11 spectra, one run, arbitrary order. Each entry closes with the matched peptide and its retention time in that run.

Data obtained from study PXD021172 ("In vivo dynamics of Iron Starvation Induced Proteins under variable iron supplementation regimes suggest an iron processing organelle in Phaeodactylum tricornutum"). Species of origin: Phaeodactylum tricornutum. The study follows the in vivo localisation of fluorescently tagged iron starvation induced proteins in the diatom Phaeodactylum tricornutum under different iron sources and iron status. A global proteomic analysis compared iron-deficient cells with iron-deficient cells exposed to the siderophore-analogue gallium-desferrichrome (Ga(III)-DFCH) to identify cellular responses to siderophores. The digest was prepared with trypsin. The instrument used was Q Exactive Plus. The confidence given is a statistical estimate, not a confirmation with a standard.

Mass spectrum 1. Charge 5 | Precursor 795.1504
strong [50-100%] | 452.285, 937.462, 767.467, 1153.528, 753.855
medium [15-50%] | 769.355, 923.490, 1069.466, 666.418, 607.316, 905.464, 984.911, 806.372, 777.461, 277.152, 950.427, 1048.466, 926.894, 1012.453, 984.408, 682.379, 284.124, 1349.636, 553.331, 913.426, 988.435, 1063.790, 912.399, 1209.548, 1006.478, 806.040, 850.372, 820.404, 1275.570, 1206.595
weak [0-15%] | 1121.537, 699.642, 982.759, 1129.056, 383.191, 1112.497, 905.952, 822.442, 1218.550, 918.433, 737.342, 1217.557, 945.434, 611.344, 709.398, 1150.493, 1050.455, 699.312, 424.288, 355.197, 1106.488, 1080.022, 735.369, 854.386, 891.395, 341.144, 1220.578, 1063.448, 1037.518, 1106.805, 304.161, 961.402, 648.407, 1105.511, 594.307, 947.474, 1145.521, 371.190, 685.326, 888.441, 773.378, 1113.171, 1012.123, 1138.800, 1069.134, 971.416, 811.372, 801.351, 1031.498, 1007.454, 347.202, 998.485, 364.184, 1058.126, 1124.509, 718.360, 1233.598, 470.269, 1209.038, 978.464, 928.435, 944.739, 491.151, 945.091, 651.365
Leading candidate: IYSC[Carbamidomethyl]NEGNANNWDQPIKDAC[Carbamidomethyl]DHFRDSEQPYTAR (prob. 0.99)
Fragment assignments: 277.152: b(2), 304.161: y(5)++, 341.144: DQP internal, 347.202: y(3), 364.184: b(3), 491.151: SC[Carbamidomethyl]NE internal, 607.316: y(5), 685.326: y(11)++, 699.312: y(17)+++, 699.642: y(17)+++ M+1, 718.360: y(6)-NH3, 735.369: y(6), 753.855: y(12)++, 769.355: y(19)+++, 811.372: y(13)++, 850.372: y(21)+++, 891.395: y(14)++, 912.399: y(22)+++, 926.894: y(15)++, 950.427: y(23)+++, 984.408: y(16)++, 984.911: y(16)++ M+1, 988.435: y(24)+++, 1012.123: y(25)+++, 1048.466: y(17)++, 1069.134: y(27)+++, 1153.528: y(19)++, 1209.038: y(20)-NH3++, 1217.557: y(20)++
RT (min): 47.9

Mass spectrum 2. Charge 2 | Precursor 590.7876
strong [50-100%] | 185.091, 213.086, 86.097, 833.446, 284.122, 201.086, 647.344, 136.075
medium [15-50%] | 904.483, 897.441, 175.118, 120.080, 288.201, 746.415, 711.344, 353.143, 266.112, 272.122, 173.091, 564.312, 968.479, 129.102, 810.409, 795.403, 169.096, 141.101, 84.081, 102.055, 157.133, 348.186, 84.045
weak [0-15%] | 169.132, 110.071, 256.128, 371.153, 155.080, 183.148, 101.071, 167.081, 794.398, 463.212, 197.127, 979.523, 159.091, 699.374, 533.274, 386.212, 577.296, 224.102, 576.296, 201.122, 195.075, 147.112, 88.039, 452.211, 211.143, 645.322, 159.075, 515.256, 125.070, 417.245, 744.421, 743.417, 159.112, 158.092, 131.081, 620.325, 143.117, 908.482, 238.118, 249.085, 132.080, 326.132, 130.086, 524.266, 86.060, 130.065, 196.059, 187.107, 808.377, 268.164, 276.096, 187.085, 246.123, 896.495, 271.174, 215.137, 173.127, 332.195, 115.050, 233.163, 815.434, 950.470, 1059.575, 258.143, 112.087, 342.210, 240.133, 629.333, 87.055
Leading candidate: DPASVM[Oxidation]FELR (prob. 0.99)
Fragment assignments: 84.045: Imm-E-H2O, 86.097: Imm-L/I, 88.039: a(1), 102.055: Imm-E, 112.087: Imm-R-NH3, 120.080: Imm-F, 131.081: AS-CO internal, 141.101: PA-CO internal, 158.092: y(1)-NH3, 159.075: AS internal, 159.112: SV-CO internal, 169.096: PA internal, 175.118: y(1), 185.091: a(2), 187.107: SV internal, 195.075: b(2)-H2O, 213.086: b(2), 240.133: ASV-H2O internal, 256.128: a(3), 258.143: ASV internal, 266.112: b(3)-H2O, 271.174: y(2)-NH3, 284.122: b(3), 288.201: y(2), 353.143: b(4)-H2O, 371.153: b(4), 417.245: y(3), 452.211: b(5)-H2O, 524.266: y(9)-H2O++, 533.274: y(9)++, 564.312: y(4), 647.344: y(5)-CH4SO, 711.344: y(5), 746.415: y(6)-CH4SO, 810.409: y(6), 833.446: y(7)-CH4SO, 897.441: y(7), 904.483: y(8)-CH4SO, 950.470: y(8)-H2O, 968.479: y(8)
RT (min): 47.6

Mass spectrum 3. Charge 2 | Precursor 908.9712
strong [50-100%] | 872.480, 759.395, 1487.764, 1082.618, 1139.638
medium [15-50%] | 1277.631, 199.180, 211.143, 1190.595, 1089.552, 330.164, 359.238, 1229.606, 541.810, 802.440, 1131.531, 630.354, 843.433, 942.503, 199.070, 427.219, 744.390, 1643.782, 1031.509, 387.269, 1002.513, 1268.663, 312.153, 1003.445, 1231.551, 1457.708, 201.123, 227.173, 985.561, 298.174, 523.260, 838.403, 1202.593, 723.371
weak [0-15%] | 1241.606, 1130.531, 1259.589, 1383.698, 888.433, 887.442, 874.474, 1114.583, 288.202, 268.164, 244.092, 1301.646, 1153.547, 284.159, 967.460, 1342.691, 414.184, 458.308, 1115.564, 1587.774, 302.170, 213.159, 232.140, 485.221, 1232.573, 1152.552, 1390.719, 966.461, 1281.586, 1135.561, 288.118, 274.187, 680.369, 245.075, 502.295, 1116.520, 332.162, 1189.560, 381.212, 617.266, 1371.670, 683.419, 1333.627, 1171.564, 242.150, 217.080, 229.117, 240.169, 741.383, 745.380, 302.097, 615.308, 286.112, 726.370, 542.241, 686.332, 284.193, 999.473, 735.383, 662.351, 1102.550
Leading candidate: [Acetyl]-SSLPLSTSEASQEVAIR (prob. 0.99)
Fragment assignments: 199.070: b(2)-H2O, 217.080: b(2), 284.193: VAI internal, 288.118: SEA internal, 288.202: y(2), 298.174: SLP internal, 302.170: a(3), 312.153: b(3)-H2O, 330.164: b(3), 359.238: y(3), 427.219: b(4), 458.308: y(4), 735.383: y(14)-H2O++, 744.390: y(14)++, 802.440: y(7), 1002.513: y(9), 1089.552: y(10), 1190.595: y(11), 1277.631: y(12), 1390.719: y(13), 1487.764: y(14)
RT (min): 61.1

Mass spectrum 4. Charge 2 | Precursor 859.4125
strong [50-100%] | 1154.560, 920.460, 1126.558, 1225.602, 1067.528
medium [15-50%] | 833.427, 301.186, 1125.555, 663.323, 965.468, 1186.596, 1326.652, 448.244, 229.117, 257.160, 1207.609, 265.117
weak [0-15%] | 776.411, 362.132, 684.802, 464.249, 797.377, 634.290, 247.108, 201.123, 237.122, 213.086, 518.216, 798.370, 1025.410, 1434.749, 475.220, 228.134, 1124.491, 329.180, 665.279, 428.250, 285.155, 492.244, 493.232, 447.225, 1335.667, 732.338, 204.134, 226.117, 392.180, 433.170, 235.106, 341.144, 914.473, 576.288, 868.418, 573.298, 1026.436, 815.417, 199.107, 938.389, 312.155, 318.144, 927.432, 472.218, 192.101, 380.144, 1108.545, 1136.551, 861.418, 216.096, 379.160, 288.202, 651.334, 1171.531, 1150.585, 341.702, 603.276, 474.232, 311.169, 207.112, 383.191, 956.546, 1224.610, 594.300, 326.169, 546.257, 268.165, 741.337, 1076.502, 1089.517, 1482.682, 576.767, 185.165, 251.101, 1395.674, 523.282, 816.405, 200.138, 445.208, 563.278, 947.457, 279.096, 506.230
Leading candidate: LDYTASFSGLSQC[Carbamidomethyl]LR (prob. 0.99)
Fragment assignments: 201.123: a(2), 207.112: SF-CO internal, 216.096: SQ internal, 229.117: b(2), 235.106: SF internal, 251.101: DY-CO internal, 279.096: DY internal, 288.202: y(2), 311.169: LSQ-H2O internal, 329.180: LSQ internal, 362.132: DYT-H2O internal, 380.144: DYT internal, 392.180: b(3), 475.220: b(4)-H2O, 493.232: b(4), 546.257: b(5)-H2O, 576.288: y(4), 663.323: y(5), 776.411: y(6), 798.370: b(7), 815.417: y(7)-H2O, 816.405: y(7)-NH3, 833.427: y(7), 920.460: y(8), 1067.528: y(9), 1136.551: y(10)-H2O, 1154.560: y(10), 1225.602: y(11), 1326.652: y(12)
Likely also present: YTGGLVPDVYQQFTK (2+), giving 265.117: b(2), 379.160: b(4), 492.244: b(5), 523.282: y(4), 1125.555: y(9)
RT (min): 61.1

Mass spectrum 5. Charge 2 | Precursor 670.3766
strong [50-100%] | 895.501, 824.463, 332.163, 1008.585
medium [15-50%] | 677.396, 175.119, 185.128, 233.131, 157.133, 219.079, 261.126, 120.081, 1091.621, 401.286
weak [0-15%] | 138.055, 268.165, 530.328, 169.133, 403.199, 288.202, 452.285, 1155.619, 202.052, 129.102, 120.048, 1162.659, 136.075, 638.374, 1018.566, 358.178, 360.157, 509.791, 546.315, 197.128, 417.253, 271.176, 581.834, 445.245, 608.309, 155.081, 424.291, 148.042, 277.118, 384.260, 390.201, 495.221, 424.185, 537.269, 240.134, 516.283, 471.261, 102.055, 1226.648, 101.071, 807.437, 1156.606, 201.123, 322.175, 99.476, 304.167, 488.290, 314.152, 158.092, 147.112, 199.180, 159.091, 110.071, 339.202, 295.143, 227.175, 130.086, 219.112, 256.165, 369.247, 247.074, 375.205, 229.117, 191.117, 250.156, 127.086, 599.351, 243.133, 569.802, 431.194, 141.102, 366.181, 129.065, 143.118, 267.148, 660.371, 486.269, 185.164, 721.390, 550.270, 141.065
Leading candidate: LAM[Oxidation]LAFFELLR (prob. 0.99)
Fragment assignments: 102.055: Imm-E, 120.081: Imm-F, 157.133: a(2), 158.092: y(1)-NH3, 175.119: y(1), 185.128: b(2), 191.117: AF-CO internal, 199.180: LL-CO internal, 219.079: AM[Oxidation] internal, 219.112: AF internal, 227.175: LL internal, 233.131: M[Oxidation]L-CO internal, 243.133: EL internal, 261.126: M[Oxidation]L internal, 267.148: FF-CO internal, 268.165: b(3)-CH4SO, 271.176: y(2)-NH3, 277.118: FE internal, 288.202: y(2), 295.143: FF internal, 304.167: a(3), 314.152: b(3)-H2O, 332.163: b(3), 339.202: y(5)++, 366.181: AFF internal, 384.260: y(3)-NH3, 390.201: FEL internal, 401.286: y(3), 403.199: AM[Oxidation]LA internal, 417.253: a(4), 424.185: FFE internal, 445.245: b(4), 452.285: b(5)-CH4SO, 488.290: a(5), 495.221: AFFE internal, 516.283: b(5), 530.328: y(4), 537.269: FFEL internal, 569.802: y(9)-NH3++, 599.351: b(6)-CH4SO, 638.374: precursor-CH4SO++, 660.371: y(5)-NH3, 677.396: y(5), 807.437: y(6)-NH3, 824.463: y(6), 895.501: y(7), 1008.585: y(8), 1091.621: y(9)-CH4SO, 1155.619: y(9), 1162.659: y(10)-CH4SO, 1226.648: y(10)
RT (min): 80.0

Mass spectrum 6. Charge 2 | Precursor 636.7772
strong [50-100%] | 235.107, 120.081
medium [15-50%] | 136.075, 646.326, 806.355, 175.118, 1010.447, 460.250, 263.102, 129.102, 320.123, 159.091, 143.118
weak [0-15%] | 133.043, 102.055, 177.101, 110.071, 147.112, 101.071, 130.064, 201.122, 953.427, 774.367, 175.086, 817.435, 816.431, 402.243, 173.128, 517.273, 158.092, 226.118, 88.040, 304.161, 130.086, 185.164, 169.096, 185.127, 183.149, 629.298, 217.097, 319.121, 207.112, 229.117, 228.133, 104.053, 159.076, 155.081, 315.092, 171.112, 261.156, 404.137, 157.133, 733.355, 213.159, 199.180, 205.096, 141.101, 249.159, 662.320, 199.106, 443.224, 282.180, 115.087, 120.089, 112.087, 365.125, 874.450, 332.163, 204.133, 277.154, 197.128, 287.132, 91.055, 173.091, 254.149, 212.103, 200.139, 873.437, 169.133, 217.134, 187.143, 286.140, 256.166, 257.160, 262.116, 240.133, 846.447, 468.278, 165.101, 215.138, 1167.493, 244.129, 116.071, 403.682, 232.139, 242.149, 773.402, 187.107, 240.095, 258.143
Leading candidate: DFGFC[Carbamidomethyl]WGVER (prob. 0.99)
Fragment assignments: 88.040: a(1), 102.055: Imm-E, 112.087: Imm-R-NH3, 120.081: Imm-F, 133.043: Imm-C(cam), 158.092: y(1)-NH3, 159.091: Imm-W, 175.118: y(1), 177.101: FG-CO internal, 201.122: VE-CO internal, 205.096: FG internal, 229.117: VE internal, 235.107: a(2), 263.102: b(2), 286.140: GVE internal, 287.132: y(2)-NH3, 304.161: y(2), 320.123: b(3), 365.125: GFC[Carbamidomethyl] internal, 403.682: y(6)++, 404.137: C[Carbamidomethyl]WG internal, 443.224: y(4)-NH3, 460.250: y(4), 629.298: y(5)-NH3, 646.326: y(5), 806.355: y(6), 953.427: y(7), 1010.447: y(8)
RT (min): 66.6

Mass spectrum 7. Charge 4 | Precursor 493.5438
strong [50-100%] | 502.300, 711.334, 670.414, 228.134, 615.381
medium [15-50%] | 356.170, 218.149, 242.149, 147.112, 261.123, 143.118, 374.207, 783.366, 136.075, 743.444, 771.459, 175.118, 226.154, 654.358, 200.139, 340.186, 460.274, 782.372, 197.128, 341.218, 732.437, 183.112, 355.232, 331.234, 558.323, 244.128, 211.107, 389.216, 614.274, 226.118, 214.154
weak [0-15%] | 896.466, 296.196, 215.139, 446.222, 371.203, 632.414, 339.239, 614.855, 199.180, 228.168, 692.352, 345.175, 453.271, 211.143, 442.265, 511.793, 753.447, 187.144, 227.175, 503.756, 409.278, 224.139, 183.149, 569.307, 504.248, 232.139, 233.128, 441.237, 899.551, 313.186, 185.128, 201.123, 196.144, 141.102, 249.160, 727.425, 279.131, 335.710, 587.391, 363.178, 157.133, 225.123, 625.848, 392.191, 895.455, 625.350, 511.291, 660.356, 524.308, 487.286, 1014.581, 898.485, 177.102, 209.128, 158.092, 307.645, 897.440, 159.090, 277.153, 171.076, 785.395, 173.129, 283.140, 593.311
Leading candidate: KPYLLQLTDKTPLEIAK (prob. 0.99)
Fragment assignments: 136.075: Imm-Y, 147.112: y(1), 200.139: y(2)-H2O, 201.123: y(2)-NH3, 209.128: b(2)-NH3, 218.149: y(2), 226.154: b(2), 331.234: y(3), 335.710: y(6)++, 340.186: PLE internal, 345.175: TDK internal, 355.232: LLQ internal, 371.203: b(3)-H2O, 374.207: PYL internal, 389.216: b(3), 442.265: y(4)-H2O, 446.222: TDKT internal, 453.271: PLEI internal, 460.274: y(4), 487.286: PYLL internal, 502.300: b(4), 524.308: PLEIA internal, 558.323: y(10)++, 587.391: a(5), 614.855: y(11)++, 615.381: b(5), 670.414: y(6), 743.444: b(6), 753.447: y(7)-H2O, 771.459: y(7), 899.551: y(8), 1014.581: y(9)
RT (min): 51.1

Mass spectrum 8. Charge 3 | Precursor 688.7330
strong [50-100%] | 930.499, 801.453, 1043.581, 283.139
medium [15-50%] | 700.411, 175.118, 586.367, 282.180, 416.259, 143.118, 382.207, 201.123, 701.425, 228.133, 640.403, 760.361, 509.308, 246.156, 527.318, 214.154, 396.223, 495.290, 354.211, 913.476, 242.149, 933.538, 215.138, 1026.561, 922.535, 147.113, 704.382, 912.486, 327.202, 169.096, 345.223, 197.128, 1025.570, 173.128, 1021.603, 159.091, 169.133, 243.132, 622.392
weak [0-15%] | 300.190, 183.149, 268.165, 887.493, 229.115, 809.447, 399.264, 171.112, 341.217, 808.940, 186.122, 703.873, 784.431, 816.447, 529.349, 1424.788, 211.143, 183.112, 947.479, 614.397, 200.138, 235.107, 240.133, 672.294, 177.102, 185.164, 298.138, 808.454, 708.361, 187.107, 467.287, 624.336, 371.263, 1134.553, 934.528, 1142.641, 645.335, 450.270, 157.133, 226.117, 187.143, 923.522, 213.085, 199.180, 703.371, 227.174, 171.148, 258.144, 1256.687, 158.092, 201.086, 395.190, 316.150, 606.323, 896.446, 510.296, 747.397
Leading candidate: LSVVQIPANVLETNGLAVAR (prob. 0.99)
Fragment assignments: 143.118: GL-CO internal, 158.092: y(1)-NH3, 169.096: PA internal, 171.112: GL internal, 173.128: a(2), 175.118: y(1), 183.112: b(2)-H2O, 183.149: IP-CO internal, 187.107: SV internal, 200.138: VQ-CO internal, 201.123: b(2), 211.143: IP internal, 214.154: QI-CO internal, 215.138: LE-CO internal, 228.133: VQ internal, 242.149: QI internal, 243.132: LE internal, 246.156: y(2), 282.180: b(3)-H2O, 283.139: PAN internal, 300.190: b(3), 327.202: VVQ internal, 341.217: VQI internal, 345.223: y(3), 371.263: a(4), 382.207: PANV internal, 396.223: IPAN internal, 399.264: b(4), 416.259: y(4), 495.290: PANVL internal, 509.308: b(5)-H2O, 510.296: b(5)-NH3, 527.318: b(5), 529.349: y(5), 586.367: y(6), 622.392: b(6)-H2O, 624.336: PANVLE internal, 640.403: b(6), 700.411: y(7), 704.382: y(14)-NH3++, 784.431: y(8)-NH3, 801.453: y(8), 912.486: y(9)-H2O, 913.476: y(9)-NH3, 922.535: b(9), 923.522: y(18)-H2O++, 930.499: y(9), 1021.603: b(10), 1025.570: y(10)-H2O, 1026.561: y(10)-NH3, 1043.581: y(10), 1142.641: y(11), 1256.687: y(12), 1424.788: y(14)
RT (min): 70.7

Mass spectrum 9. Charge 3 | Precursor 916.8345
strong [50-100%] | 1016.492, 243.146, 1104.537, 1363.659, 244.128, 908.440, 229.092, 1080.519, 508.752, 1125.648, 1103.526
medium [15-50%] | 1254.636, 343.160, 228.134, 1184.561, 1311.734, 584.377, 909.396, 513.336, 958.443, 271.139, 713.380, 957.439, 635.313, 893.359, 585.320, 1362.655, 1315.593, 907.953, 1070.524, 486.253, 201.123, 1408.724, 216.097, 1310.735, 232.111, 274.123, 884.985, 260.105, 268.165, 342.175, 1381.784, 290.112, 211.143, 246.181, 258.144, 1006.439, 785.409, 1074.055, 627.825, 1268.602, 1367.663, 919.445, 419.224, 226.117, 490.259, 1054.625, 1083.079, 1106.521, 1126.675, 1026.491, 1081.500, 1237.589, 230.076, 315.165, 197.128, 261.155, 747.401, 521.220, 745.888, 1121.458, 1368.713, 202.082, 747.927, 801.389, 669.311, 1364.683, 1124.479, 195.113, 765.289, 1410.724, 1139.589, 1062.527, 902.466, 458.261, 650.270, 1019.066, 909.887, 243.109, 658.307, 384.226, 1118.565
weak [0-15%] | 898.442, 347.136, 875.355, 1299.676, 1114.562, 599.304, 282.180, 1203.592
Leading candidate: KDEIVQANQLDLANAAQDKVAGPLVK (prob. 0.99)
Fragment assignments: 226.117: b(2)-H2O, 228.134: VAG internal, 244.128: b(2), 246.181: y(2), 268.165: GPL internal, 271.139: AAQ internal, 458.261: a(4), 486.253: b(4), 513.336: y(5), 584.377: y(6), 585.320: b(5), 627.825: b(11)++, 713.380: b(6), 747.927: y(15)++, 1054.625: y(10), 1074.055: b(20)-H2O++, 1083.079: b(20)++, 1118.565: b(21)++, 1125.648: y(11), 1139.589: b(10), 1237.589: b(11)-NH3, 1254.636: b(11), 1310.735: y(13), 1311.734: y(13) M+1, 1381.784: y(14)
RT (min): 48.4

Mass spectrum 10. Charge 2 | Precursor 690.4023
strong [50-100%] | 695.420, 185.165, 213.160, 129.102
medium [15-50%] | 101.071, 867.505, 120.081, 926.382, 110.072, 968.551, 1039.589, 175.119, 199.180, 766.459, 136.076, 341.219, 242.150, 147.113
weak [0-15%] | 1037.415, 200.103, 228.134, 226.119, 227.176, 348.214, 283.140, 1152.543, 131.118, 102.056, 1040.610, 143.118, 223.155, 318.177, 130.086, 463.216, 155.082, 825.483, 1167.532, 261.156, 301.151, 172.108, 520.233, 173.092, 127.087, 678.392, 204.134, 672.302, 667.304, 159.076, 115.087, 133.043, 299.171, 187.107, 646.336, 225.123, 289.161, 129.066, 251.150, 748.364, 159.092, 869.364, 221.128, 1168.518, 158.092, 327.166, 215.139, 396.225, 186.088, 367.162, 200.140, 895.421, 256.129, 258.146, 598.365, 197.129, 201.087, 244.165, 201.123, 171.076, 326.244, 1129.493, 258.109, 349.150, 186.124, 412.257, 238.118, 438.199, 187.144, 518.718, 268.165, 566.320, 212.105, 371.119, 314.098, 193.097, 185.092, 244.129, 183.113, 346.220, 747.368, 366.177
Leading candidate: LVQATTAPPIVNR (prob. 0.99)
Fragment assignments: 101.071: Imm-Q, 158.092: y(1)-NH3, 175.119: y(1), 185.165: a(2), 213.160: b(2), 283.140: QAT-H2O internal, 289.161: y(2), 299.171: VQA internal, 301.151: QAT internal, 341.219: b(3), 348.214: y(6)++, 412.257: b(4), 598.365: y(5), 678.392: y(6)-NH3, 695.420: y(6), 766.459: y(7), 867.505: y(8), 968.551: y(9), 1039.589: y(10)
RT (min): 33.7

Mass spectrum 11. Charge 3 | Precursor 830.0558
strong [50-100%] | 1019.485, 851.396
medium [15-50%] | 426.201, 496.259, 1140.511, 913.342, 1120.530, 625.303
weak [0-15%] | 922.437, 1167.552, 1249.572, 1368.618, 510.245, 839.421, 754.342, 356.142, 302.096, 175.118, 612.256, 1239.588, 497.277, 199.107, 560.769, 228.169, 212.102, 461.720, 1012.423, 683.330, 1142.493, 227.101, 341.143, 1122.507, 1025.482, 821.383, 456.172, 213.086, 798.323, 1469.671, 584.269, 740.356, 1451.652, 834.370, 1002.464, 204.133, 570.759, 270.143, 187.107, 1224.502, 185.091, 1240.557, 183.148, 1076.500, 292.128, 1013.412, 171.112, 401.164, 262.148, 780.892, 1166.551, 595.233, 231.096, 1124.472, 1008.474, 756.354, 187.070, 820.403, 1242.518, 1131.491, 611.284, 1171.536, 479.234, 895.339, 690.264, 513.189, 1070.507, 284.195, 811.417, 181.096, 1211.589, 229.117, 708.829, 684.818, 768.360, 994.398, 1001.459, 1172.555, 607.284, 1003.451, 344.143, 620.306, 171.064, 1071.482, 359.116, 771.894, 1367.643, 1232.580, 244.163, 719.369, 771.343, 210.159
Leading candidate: KVPNEDGVGEDVETPAPEEPHSR (prob. 0.99)
Fragment assignments: 171.112: TP-CO internal, 175.118: y(1), 181.096: TP-H2O internal, 187.070: GE internal, 199.107: TP internal, 210.159: b(2)-H2O, 212.102: PN internal, 213.086: ET-H2O internal, 227.101: PE internal, 228.169: b(2), 229.117: VE internal, 231.096: ET internal, 262.148: y(2), 270.143: TPA internal, 302.096: EDG internal, 341.143: PNE internal, 344.143: EDV internal, 356.142: PEE internal, 359.116: NED internal, 401.164: EDGV internal, 426.201: y(7)++, 456.172: PNED internal, 461.720: y(8)++, 479.234: y(4)-NH3, 496.259: y(4), 510.245: y(9)++, 513.189: PNEDG internal, 560.769: y(10)++, 570.759: b(11)++, 611.284: b(12)-H2O++, 612.256: PNEDGV internal, 625.303: y(5), 683.330: b(6), 684.818: b(13)++, 740.356: b(7), 754.342: y(6), 834.370: y(7)-NH3, 839.421: b(8), 851.396: y(7), 922.437: y(8), 1002.464: y(9)-NH3, 1019.485: y(9), 1025.482: b(10), 1120.530: y(10), 1122.507: b(11)-H2O, 1140.511: b(11), 1211.589: a(12), 1239.588: b(12), 1249.572: y(11), 1368.618: b(13), 1451.652: b(14)-H2O, 1469.671: b(14)
RT (min): 25.5